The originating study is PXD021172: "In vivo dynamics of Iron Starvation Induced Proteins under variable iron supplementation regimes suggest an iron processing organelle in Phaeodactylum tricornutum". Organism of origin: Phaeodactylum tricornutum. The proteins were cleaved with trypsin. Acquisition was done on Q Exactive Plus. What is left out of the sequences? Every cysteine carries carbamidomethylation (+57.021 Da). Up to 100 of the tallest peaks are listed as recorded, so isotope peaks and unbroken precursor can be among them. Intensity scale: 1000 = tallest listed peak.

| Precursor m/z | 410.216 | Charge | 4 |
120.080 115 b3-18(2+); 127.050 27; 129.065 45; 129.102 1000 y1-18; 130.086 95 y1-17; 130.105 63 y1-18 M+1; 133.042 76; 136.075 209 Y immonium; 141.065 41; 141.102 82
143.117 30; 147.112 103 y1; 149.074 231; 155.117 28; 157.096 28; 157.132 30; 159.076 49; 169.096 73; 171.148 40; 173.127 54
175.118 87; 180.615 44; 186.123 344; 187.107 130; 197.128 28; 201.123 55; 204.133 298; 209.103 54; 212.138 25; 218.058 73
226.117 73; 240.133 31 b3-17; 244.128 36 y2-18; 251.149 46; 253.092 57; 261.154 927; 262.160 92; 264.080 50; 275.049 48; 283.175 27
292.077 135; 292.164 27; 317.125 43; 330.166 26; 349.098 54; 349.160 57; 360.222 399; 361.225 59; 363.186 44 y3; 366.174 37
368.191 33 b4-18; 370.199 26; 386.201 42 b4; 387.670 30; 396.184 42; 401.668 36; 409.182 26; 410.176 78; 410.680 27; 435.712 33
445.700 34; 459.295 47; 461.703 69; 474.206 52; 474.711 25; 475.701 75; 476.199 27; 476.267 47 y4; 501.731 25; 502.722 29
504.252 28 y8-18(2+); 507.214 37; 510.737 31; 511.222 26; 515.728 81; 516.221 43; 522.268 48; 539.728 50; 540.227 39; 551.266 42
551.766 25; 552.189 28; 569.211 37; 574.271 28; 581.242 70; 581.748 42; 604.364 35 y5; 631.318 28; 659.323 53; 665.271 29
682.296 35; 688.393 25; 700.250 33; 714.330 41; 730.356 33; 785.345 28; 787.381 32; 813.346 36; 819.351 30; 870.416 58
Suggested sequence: KAGELNEEYKLTDK (prob. 90%)
Backbone bonds with an ion: 5 of 13; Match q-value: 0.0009; Source protein: Uncharacterized protein (PTTT1_LOCUS1265, A0A8J9X013); Position in protein: 209-222; Measured neutral mass: 1636.835 Da